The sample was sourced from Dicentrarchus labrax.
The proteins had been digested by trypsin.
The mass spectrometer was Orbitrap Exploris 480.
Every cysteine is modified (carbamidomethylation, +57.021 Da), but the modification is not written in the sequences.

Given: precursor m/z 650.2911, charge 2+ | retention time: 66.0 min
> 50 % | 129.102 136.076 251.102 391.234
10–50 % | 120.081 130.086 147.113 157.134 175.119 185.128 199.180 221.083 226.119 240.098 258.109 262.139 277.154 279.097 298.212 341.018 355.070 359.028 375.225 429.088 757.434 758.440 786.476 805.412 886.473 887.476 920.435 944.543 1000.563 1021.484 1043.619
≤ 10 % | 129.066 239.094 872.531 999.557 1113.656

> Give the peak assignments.
m/z 147.113: y_1
m/z 391.234: y_3
m/z 805.412: y_7
m/z 920.435: y_8
m/z 1021.484: y_9
m/z 279.097: b_2
m/z 129.102: y_1-18
m/z 130.086: y_1-17
m/z 277.154: y_2-17
m/z 251.102: a_2
m/z 120.081: imm F
m/z 136.076: imm Y

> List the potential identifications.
{"DYTDDEGLPFK": "almost certain"}

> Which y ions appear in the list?
y1, y3, y7, y8 and y9.

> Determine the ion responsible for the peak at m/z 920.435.
The peak at m/z 920.435 is assigned to y_8, which represents the last 8 residues (DDEGLPFK), charge 1+.